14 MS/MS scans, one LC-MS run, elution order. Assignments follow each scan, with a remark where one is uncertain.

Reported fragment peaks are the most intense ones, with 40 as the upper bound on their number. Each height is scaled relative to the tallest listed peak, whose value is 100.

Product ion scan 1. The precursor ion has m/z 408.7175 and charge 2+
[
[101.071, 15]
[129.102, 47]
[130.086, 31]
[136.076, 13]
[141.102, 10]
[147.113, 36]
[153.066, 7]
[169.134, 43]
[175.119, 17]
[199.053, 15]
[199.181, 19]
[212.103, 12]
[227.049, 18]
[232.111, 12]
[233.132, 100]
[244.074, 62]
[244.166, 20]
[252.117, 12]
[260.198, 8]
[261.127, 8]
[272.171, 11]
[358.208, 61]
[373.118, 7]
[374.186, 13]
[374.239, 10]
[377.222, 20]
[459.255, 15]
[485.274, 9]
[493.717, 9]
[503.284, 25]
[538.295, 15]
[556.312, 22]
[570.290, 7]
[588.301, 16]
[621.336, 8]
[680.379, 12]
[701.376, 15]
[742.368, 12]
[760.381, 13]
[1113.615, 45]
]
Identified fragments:
* 147.11 = y1
* 358.21 = y3
* 459.26 = y4
* 556.31 = y5
* 261.13 = b2
* 129.10 = y1-H2O
* 130.09 = y1-NH3
* 538.30 = y5-H2O
* 233.13 = a2
Suggested sequence: M[Oxidation]LPTPNK
Probability: 99%
Formula: C35H61N9O11S; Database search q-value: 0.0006

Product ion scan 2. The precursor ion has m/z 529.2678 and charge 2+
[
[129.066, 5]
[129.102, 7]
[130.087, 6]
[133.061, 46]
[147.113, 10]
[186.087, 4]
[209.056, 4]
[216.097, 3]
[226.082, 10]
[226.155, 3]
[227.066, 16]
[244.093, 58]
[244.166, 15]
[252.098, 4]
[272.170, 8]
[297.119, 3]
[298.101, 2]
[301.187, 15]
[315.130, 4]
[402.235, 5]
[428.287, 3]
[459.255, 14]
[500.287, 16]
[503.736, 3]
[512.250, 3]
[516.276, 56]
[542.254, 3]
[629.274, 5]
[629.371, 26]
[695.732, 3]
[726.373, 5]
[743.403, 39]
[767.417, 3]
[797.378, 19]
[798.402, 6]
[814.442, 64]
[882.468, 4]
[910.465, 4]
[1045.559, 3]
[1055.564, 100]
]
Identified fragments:
* 147.11 = y1
* 244.17 = y2
* 301.19 = y3
* 402.24 = y4
* 459.26 = y5
* 516.28 = y6
* 743.40 = y8
* 814.44 = y9
* 244.09 = b2
* 315.13 = b3
* 542.25 = b5
* 129.10 = y1-H2O
* 130.09 = y1-NH3
* 226.16 = y2-H2O
* 726.37 = y8-NH3
* 226.08 = b2-H2O
* 227.07 = b2-NH3
* 297.12 = b3-H2O
* 298.10 = b3-NH3
* 216.10 = a2
* 186.09 = int. AN
Suggested sequence: DQANLGGTGPK
Probability: 99%
Formula: C43H72N14O17; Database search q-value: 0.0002; Protein: Male fertility factor kl5 (kl-5, Q5LJN5); Protein positions: 2283-2293

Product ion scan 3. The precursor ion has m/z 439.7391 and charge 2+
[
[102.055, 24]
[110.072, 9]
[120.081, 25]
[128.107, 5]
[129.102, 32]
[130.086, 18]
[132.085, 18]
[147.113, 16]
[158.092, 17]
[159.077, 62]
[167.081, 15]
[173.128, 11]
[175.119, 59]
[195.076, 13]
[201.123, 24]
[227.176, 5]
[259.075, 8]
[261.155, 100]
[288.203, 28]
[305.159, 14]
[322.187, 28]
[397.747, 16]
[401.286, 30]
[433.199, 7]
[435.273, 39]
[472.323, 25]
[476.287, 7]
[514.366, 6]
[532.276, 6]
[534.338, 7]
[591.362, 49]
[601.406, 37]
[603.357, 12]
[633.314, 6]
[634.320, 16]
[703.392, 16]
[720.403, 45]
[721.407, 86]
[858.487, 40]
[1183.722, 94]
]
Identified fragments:
* 175.12 = y1
* 322.19 = y2
* 435.27 = y3
* 534.34 = y4
* 591.36 = y5
* 720.40 = y6
* 159.08 = b2
* 158.09 = y1-NH3
* 305.16 = y2-NH3
* 102.06 = imm(E)
* 120.08 = imm(F)
Suggested sequence: SAEGVIFR
Probability: 99%
Formula: C39H63N11O12; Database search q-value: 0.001

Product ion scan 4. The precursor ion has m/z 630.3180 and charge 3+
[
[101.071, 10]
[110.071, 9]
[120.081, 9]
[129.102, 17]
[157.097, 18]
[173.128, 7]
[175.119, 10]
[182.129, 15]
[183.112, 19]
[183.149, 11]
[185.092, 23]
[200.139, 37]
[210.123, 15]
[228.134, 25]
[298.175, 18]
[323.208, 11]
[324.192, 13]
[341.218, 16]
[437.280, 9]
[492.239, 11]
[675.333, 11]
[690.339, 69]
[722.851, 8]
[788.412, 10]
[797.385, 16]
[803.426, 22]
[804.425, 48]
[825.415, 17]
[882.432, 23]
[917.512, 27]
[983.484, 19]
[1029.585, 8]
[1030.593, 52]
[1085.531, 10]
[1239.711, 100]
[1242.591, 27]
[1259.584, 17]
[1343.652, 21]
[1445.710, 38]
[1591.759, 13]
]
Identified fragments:
* 175.12 = y1
* 492.24 = y4
* 825.42 = y7
* 882.43 = y8
* 983.48 = y9
* 1242.59 = y12
* 1343.65 = y13
* 722.85 = y14++
* 1591.76 = y15
* 185.09 = b2
* 298.18 = b3
* 690.34 = b14-H2O++
* 157.10 = a2
* 110.07 = imm(H)
* 120.08 = imm(F)
Suggested sequence: SPLFTTSATTGPHVESTR
Probability: 99%
Formula: C81H129N23O29; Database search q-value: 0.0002

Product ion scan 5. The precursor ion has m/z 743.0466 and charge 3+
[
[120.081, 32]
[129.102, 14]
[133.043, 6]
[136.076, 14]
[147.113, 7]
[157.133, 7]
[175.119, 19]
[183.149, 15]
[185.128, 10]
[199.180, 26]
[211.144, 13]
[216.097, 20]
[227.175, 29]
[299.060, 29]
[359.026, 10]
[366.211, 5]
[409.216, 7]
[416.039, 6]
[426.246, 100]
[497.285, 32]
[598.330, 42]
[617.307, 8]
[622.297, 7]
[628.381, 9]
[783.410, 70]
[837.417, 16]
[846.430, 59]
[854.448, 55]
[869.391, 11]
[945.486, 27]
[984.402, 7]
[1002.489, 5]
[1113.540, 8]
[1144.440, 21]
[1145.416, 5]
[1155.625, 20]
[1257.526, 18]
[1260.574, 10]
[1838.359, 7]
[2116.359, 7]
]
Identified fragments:
* 175.12 = y1
* 426.25 = y4
* 497.29 = y5
* 598.33 = y6
* 783.41 = y8
* 854.45 = y9
* 216.10 = b2
* 1113.54 = b11
* 409.22 = y4-NH3
* 837.42 = y9-NH3
* 622.30 = b12-NH3++
* 157.13 = int. IA-CO
* 185.13 = int. IA
* 120.08 = imm(F)
* 133.04 = imm(C(cam))
Suggested sequence: NTGC[Carbamidomethyl]EAKPVVGFIAGQTAPPGR
Probability: 90%
Formula: C96H155N29O30S; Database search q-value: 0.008

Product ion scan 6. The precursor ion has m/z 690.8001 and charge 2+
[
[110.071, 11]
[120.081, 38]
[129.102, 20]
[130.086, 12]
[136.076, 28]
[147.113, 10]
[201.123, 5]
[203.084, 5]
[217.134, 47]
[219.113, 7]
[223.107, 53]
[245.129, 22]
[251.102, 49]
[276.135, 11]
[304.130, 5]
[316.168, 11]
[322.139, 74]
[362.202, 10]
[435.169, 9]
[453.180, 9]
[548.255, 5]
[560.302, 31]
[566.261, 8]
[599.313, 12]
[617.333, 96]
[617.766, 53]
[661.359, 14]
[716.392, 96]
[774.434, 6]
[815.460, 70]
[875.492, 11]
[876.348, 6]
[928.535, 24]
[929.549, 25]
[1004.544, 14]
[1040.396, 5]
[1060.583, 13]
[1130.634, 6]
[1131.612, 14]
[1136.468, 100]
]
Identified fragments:
* 147.11 = y1
* 876.35 = y6
* 1136.47 = y8
* 245.13 = b2
* 129.10 = y1-H2O
* 130.09 = y1-NH3
* 217.13 = a2
* 120.08 = imm(F)
* 136.08 = imm(Y)
Suggested sequence: FPPYDQC[Carbamidomethyl]YYK
Probability: 90%
Formula: C66H85N13O18S; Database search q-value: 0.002; Protein: GH07855p (anon-WO0140519.78, Q7K2U6); Protein positions: 90-99
Probable second peptide in the scan: SYAMLVVGPTGTGK [z=2] - b2 251.10, b3 322.14, y4 362.20, b4 453.18, y6 560.30, b5 566.26, y8 716.39, y9 815.46

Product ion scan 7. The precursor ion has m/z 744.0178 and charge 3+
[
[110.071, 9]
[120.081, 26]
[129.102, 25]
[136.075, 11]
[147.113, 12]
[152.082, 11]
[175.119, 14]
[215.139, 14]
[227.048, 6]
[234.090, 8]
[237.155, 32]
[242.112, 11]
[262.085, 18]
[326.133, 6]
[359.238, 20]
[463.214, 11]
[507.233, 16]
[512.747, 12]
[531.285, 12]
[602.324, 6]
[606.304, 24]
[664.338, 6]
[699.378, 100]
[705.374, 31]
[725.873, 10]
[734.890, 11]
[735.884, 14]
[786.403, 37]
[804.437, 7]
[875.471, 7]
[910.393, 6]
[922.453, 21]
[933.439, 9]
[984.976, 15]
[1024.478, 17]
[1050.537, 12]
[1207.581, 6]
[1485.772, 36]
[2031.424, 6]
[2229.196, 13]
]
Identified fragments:
* 175.12 = y1
* 359.24 = y3
* 531.29 = y5
* 602.32 = y6
* 699.38 = y7
* 786.40 = y8
* 933.44 = y9
* 984.98 = y18++
* 262.09 = b2
* 463.21 = b8++
* 1024.48 = b9
* 512.75 = b9++
* 234.09 = a2
* 110.07 = imm(H)
Suggested sequence: TC[Carbamidomethyl]AENLHVVLC[Carbamidomethyl]M[Oxidation]SPAGDALR
Probability: 99%
Formula: C91H152N28O31S3; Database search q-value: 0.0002

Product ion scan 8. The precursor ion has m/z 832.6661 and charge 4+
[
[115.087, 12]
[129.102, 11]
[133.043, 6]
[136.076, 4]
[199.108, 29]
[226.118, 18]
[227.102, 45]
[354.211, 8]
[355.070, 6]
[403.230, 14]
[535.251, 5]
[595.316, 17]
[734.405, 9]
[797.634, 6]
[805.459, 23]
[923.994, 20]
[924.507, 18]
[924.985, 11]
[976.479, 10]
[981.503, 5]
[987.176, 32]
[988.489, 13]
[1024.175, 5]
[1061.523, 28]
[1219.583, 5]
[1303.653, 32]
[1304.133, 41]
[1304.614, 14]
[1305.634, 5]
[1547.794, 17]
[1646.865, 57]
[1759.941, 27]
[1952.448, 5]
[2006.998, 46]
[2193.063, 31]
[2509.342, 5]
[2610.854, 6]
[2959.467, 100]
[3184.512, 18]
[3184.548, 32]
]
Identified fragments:
* 595.32 = y5
* 805.46 = y7
* 403.23 = y7++
* 1547.79 = y13
* 1646.87 = y14
* 1759.94 = y15
* 923.99 = y16++
* 2007.00 = y17
* 1061.52 = y18++
* 2193.06 = y19
* 1219.58 = y22++
* 1303.65 = y24++
* 2959.47 = y27
* 987.18 = y27+++
* 1304.61 = b14-NH3
* 115.09 = a2
* 199.11 = int. PE-CO
* 226.12 = int. PQ
* 227.10 = int. PE
* 354.21 = int. PQK
* 133.04 = imm(C(cam))
* 136.08 = imm(Y)
Suggested sequence: AAPEPQKPASSAADC[Carbamidomethyl]SLVC[Carbamidomethyl]RPSELPIYGSLR
Probability: 90%
Formula: C142H231N41O47S2; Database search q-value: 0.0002; Protein: MICOS complex subunit (Mic26-27, Q9VEY5); Protein positions: 18-48

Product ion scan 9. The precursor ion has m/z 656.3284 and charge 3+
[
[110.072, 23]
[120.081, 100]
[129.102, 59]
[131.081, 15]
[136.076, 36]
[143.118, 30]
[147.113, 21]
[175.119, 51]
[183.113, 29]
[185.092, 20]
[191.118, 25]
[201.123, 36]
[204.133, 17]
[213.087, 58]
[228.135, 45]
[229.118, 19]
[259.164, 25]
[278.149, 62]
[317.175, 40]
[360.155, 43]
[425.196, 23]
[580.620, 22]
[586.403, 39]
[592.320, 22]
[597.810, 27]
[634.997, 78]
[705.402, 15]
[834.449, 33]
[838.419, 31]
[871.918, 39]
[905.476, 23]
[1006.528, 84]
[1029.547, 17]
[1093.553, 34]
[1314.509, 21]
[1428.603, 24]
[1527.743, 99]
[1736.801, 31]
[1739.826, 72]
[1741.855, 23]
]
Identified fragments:
* 175.12 = y1
* 586.40 = y5
* 1093.55 = y10
* 597.81 = y11++
* 1527.74 = y13
* 1739.83 = y15
* 580.62 = y15+++
* 228.14 = b2
* 635.00 = precursor-CH4SO+++
* 360.16 = int. PDF
* 120.08 = imm(F)
Suggested sequence: LNPDFWTGSTM[Oxidation]DGILKR
Probability: 90%
Formula: C87H135N23O27S; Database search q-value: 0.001; Protein: MIP05510p (CG12973, Q9VP43); Protein positions: 330-346

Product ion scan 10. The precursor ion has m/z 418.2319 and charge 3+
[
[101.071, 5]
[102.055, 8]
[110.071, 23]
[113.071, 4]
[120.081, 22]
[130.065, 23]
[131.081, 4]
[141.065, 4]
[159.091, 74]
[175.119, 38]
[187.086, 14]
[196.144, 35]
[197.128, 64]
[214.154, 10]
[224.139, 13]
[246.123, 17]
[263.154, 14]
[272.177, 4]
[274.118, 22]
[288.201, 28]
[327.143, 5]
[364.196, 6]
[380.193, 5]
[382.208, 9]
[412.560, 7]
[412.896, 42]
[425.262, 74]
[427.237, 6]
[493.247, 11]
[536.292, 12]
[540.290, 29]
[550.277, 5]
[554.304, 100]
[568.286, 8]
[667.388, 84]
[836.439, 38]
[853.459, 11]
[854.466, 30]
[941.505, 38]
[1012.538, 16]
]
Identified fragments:
* 175.12 = y1
* 288.20 = y2
* 425.26 = y3
* 554.30 = y4
* 667.39 = y5
* 853.46 = y6
* 427.24 = y6++
* 536.29 = y4-H2O
* 836.44 = y6-NH3
* 224.14 = b2-H2O
* 382.21 = b4-H2O
* 568.29 = b5-H2O
* 101.07 = a1
* 214.15 = a2
* 412.56 = precursor-NH3+++
* 246.12 = int. SW-CO
* 274.12 = int. SW
* 380.19 = int. LEH
* 102.06 = imm(E)
* 110.07 = imm(H)
* 159.09 = imm(W)
Suggested sequence: QLASWLEHLR
Probability: 99%
Formula: C57H89N17O15; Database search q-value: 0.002

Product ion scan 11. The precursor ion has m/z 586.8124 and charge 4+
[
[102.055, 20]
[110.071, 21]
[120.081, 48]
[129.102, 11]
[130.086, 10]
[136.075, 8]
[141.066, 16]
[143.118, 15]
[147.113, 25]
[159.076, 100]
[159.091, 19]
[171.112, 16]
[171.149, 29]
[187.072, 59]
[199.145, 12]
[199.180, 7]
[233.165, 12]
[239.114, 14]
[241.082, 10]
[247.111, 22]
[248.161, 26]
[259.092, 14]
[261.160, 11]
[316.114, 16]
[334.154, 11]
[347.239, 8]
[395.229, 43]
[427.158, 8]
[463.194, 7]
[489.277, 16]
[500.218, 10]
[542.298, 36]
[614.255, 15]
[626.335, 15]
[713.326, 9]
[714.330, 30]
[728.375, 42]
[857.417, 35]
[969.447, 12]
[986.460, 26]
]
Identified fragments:
* 489.28 = y4
* 626.34 = y5
* 199.15 = b2
* 171.15 = a2
* 102.06 = imm(E)
* 110.07 = imm(H)
* 120.08 = imm(F)
* 136.08 = imm(Y)
Suggested sequence: VVFLLTHTYLSSDELHLNSR
Probability: 60%
Close rivals: something else (40%)
Probable second peptide in the scan: DAEEWFFTK [z=2] - y1 147.11, b2 187.07, y2 248.16, b3 316.11, y3 395.23, y4 542.30, y5 728.38, y6 857.42, y7 986.46

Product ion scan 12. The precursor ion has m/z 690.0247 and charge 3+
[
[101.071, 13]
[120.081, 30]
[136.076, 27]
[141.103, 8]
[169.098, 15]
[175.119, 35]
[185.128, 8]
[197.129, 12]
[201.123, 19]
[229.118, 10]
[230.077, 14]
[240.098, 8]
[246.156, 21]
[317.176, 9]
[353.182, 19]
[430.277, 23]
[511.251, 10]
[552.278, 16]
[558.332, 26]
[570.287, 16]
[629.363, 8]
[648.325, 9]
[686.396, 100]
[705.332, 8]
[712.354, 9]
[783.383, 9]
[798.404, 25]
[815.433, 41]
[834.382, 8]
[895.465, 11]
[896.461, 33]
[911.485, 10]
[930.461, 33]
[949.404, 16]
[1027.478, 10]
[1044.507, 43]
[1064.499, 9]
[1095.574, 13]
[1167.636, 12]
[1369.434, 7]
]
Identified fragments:
* 175.12 = y1
* 246.16 = y2
* 430.28 = y4
* 558.33 = y5
* 629.36 = y6
* 686.40 = y7
* 815.43 = y8
* 930.46 = y9
* 1044.51 = y10
* 570.29 = b5
* 798.40 = b7
* 911.49 = b8
* 1027.48 = y10-NH3
* 353.18 = b3-H2O
* 552.28 = b5-H2O
* 185.13 = int. AL
* 201.12 = int. LD-CO
* 229.12 = int. LD
* 230.08 = int. ND
* 101.07 = imm(Q)
Suggested sequence: ELQQALDLLNDEGAQALAR
Probability: 99%
Formula: C87H146N26O32; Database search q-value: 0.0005; Protein: Laminin subunit gamma-1 (LanB2, P15215); Protein positions: 1170-1188

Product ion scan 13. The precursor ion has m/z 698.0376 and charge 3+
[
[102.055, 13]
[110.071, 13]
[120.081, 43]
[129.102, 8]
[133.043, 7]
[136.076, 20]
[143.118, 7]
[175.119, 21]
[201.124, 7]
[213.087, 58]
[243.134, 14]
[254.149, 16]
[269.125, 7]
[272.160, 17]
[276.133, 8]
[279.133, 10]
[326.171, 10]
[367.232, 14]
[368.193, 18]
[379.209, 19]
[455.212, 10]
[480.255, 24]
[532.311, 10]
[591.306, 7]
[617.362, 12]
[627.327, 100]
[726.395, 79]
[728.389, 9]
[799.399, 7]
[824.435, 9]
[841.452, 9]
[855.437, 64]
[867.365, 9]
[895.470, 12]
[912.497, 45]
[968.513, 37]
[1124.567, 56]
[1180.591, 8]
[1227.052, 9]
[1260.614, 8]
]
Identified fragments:
* 175.12 = y1
* 379.21 = y3
* 480.26 = y4
* 627.33 = y5
* 726.40 = y6
* 855.44 = y7
* 968.51 = y8
* 1180.59 = y10
* 841.45 = b9
* 912.50 = b10
* 1124.57 = b12
* 824.44 = b9-NH3
* 895.47 = b10-NH3
* 213.09 = int. PD
* 243.13 = int. LE
* 269.13 = int. PGN
* 326.17 = int. PDL
* 368.19 = int. PGNV
* 455.21 = int. PDLE
* 102.06 = imm(E)
* 120.08 = imm(F)
Suggested sequence: LPGNVFVGGAPDLEVFTGFR
Probability: 90%
Formula: C98H146N24O27; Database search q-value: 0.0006

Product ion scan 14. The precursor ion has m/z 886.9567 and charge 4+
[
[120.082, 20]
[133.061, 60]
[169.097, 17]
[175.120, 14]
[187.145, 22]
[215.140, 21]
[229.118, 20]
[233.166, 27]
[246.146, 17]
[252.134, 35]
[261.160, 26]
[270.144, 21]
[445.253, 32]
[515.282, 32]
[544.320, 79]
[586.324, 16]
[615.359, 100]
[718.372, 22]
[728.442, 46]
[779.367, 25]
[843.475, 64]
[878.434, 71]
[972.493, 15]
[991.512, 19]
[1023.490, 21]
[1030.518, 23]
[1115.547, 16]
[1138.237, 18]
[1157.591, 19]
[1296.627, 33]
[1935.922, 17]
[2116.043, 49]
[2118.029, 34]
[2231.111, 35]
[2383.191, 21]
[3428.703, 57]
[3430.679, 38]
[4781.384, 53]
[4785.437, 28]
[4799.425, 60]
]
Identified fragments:
* 175.12 = y1
* 445.25 = y4
* 544.32 = y5
* 615.36 = y6
* 728.44 = y7
* 843.48 = y8
* 2116.04 = y19
* 261.16 = b2
* 718.37 = b6
* 586.32 = b5-H2O
* 233.17 = a2
* 120.08 = imm(F)
Suggested sequence: IFETINPTTAEVIAEIQC[Carbamidomethyl]ADKEDIDIAVQAAR
Probability: 90%
Formula: C153H250N40O54S; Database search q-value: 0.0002

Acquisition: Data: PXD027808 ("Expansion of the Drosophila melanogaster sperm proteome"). The analysed material came from Drosophila melanogaster. Recorded for this sample: strain: w1118; material: sperm from seminal vesicles; time: 7 days old; medium: cornmeal medium. Proteins were proteolysed with trypsin. Recorded on Q Exactive.